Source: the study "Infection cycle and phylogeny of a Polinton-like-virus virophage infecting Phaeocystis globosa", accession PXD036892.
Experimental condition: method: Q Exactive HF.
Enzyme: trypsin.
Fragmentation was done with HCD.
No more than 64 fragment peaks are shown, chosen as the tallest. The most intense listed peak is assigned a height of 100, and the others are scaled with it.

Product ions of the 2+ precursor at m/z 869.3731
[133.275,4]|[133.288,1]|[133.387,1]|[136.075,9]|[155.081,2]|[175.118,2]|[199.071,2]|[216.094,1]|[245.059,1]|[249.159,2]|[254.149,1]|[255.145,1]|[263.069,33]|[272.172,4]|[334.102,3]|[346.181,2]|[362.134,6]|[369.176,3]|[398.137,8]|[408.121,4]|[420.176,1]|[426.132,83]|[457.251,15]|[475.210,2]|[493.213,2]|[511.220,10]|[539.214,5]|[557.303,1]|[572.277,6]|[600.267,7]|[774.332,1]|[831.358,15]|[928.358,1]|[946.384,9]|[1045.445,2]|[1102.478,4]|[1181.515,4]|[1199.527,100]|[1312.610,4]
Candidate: M[+15.9949]DYIPGVDGSDDGQPR
Estimated confidence: near certain, 99%
Formula: C71H108N20O29S
Precursor mass error: +0.3 ppm
Matched intensity: 94%
Cleavages seen: 12 of 15
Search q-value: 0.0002
Marked peaks: 1199.53 y12, 426.13 b3, 263.07 b2, 831.36 y8, 457.25 y4, 511.22 a4, 136.08 immonium Y, 946.38 y9, 398.14 a3, 600.27 y12++, 362.13 b3-CH4SO, 572.28 y5, 539.21 b4, 1312.61 y13, 1181.52 y12-H2O, 272.17 y2, 1102.48 y11, 408.12 b3-H2O, 369.18 internal PGVD, 155.08 internal PG, 199.07 b2-CH4SO, 175.12 y1, 1045.45 y10, 254.15 internal PGV, 255.15 y2-NH3, 245.06 b2-H2O, 774.33 y7